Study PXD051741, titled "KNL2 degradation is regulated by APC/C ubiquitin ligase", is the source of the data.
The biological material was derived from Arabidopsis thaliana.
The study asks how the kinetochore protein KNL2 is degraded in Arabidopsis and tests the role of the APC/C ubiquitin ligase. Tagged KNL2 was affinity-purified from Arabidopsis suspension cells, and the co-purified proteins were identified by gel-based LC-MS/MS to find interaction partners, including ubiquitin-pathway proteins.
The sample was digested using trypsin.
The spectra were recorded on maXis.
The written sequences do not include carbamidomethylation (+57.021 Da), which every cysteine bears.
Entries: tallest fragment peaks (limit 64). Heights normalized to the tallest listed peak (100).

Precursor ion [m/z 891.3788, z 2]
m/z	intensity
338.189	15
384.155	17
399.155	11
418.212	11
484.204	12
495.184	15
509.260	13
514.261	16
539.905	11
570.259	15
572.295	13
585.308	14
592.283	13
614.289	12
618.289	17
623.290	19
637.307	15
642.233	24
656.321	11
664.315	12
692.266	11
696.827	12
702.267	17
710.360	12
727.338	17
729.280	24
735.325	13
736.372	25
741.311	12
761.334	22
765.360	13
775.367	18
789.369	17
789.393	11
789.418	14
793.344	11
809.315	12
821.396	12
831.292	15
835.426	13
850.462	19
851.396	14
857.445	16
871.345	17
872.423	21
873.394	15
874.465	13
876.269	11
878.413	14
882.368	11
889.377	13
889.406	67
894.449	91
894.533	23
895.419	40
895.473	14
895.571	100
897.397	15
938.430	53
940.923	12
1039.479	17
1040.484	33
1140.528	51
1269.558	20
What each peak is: {"384.155": "b3", "495.184": "b4-H2O", "623.290": "y5", "642.233": "b5", "736.372": "y6", "851.396": "y7", "882.368": "prec-H2O 2+", "938.430": "y8", "1039.479": "y9", "1140.528": "y10", "1269.558": "y11"}
Best hit: GYYEETTSDINGNYR
Estimated probability: 99%
PTMs: none
Chemical formula: C76H108N20O30
Precursor mass error: -6.2 ppm
Share of listed intensity explained: 21%
Stretches of unproven order: G1-Y3, N11-R15